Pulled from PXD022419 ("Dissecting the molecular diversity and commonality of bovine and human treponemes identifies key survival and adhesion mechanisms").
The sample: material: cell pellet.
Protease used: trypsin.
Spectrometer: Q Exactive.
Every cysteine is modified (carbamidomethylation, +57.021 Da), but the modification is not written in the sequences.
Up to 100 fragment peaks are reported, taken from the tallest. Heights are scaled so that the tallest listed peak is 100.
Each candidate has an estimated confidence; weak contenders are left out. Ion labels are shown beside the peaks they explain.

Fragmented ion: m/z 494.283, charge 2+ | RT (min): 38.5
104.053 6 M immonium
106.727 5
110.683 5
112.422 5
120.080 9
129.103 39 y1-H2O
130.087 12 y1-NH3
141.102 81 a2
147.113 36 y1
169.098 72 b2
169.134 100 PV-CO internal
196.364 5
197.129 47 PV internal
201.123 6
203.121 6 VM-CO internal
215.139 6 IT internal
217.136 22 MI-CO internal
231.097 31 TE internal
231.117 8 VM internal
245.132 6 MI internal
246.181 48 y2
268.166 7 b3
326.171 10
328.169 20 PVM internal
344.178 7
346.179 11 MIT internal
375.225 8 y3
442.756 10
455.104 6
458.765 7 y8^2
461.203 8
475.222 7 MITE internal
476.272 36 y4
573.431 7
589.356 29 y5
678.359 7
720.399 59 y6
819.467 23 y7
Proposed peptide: APVMITEVK
Posterior probability: 99%
PTMs: none
Molecular formula: C44H78N10O13S
Calculated monoisotopic mass: 986.5471 Da
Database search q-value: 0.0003
Protein match: Uncharacterized protein (HMPREF9195_01376, A0AA87NRL0)